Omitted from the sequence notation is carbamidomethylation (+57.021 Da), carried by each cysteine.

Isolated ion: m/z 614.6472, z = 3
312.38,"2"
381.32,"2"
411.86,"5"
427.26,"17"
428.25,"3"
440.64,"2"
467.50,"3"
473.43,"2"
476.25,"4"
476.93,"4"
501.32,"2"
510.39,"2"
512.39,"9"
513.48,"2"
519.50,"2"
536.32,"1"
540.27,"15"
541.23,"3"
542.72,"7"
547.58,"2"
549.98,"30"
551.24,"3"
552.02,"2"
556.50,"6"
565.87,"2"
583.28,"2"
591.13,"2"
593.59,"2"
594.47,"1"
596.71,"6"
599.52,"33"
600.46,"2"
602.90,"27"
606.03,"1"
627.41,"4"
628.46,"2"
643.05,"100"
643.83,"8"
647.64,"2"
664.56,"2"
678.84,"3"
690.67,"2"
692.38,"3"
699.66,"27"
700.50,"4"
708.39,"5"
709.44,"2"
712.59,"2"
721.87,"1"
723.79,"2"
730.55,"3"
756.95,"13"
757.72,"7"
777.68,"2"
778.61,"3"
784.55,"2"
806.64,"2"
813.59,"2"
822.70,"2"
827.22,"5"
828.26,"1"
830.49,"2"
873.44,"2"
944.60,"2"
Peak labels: 473.43: y4; 476.25: y8^2+; 549.98: y9^2+ +F; 599.52: y10^2+ +V; 643.05: y11^2+ +S; 699.66: y12^2+ +L; 756.95: y13^2+ +D; 813.59: y14^2+ +L; 708.39: y6-NH3; 427.26: b4-H2O; 540.27: b5-H2O; 873.44: b8-H2O; 428.25: b4-H2O isotope; 541.23: b5-H2O isotope; 709.44: y6-NH3 isotope
Leading candidate: ESLDLSVFEPDHINVK (prob. 0.99)
Elemental formula: C82H128N20O28
Mass error: -0.5 ppm
Share of listed intensity explained: 61%
Bond coverage: 8 of 15
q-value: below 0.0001
Observed mass: 1840.920 Da

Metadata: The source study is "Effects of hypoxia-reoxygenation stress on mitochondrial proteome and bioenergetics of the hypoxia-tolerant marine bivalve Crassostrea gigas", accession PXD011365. organism=Magallana gigas. Recorded for this sample: material: gill mitochondria; extract: phosphoprotein-enriched mitochondrial proteins. Digestion: trypsin. Fragment tolerance: 0.5 m/z.